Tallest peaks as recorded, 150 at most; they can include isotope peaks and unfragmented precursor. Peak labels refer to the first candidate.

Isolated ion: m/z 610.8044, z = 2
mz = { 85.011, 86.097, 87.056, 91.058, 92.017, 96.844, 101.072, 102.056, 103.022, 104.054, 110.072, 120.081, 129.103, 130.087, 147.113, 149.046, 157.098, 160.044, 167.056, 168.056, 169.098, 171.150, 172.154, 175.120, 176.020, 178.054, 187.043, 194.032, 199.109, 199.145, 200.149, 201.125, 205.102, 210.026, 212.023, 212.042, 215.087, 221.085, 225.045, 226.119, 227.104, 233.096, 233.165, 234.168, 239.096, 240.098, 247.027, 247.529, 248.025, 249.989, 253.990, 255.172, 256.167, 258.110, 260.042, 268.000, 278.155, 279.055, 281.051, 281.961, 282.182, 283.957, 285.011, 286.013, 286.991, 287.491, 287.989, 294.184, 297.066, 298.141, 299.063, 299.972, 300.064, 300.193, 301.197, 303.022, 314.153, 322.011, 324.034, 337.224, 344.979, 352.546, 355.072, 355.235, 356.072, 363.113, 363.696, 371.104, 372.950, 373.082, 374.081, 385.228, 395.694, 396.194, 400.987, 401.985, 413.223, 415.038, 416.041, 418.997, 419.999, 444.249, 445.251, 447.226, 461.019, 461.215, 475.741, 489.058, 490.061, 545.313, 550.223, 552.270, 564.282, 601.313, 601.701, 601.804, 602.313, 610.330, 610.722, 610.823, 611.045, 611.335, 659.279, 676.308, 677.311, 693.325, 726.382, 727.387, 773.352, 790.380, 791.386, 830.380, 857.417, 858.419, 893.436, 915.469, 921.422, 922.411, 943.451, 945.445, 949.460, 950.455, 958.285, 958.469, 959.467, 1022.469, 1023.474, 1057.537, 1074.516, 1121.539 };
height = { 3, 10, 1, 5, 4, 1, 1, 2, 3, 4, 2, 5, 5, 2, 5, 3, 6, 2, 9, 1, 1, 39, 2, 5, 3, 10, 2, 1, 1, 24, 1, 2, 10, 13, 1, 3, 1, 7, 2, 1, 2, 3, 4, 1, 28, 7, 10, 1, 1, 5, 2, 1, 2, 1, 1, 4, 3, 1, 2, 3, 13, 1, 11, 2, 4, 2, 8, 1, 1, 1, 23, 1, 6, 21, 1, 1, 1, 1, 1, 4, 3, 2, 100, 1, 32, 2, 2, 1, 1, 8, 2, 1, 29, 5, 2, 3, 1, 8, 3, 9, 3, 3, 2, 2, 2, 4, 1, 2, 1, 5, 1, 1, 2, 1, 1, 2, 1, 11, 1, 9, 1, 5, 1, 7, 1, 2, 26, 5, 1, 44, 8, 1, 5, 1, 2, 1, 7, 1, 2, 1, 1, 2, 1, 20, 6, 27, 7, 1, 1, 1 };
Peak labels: y1 +R = 175.12 | y4 +M(+15.99)IE = 564.28 | y5 +E = 693.33 | y6 +P = 790.38 | y6(2+) = 395.69 | y7 +M = 921.42 | y7(2+) = 461.22 | y8 +T = 1022.47 | y9 +V = 1121.54 | b2 +VV = 199.15 | b3 +T = 300.19 | y6-64 = 726.38 | y6-17 = 773.35 | y6-64(2+) = 363.70 | y7-64 = 857.42 | y8-64 = 958.47 | y9-64 = 1057.54 | y9-18(2+) = 552.27 | b3-18 = 282.18 | b4-18 = 413.22 | a2 = 171.15 | p-18(2+) = 601.80 | immonium L/I = 86.10 | immonium E = 102.06 | immonium M = 104.05 | a2 iso1 = 172.15 | b2 iso1 = 200.15 | b3 iso1 = 301.20 | y6(2+) iso1 = 396.19 | y6-64 iso1 = 727.39 | y6 iso1 = 791.39 | y7-64 iso1 = 858.42 | y8-64 iso1 = 959.47 | y8 iso1 = 1023.47
Rank 1: VVTMPEM(+15.99)IER, probability 0.99
Modifications: oxidation on M7 | Formula: C51H89N13O17S2 | Calculated monoisotopic mass: 1219.5941 Da | Precursor error: +0.1 ppm | Intensity explained: 39% | Precursor neutral mass: 1219.594 Da

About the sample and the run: Proteins were proteolysed with trypsin. The instrument used was Q Exactive.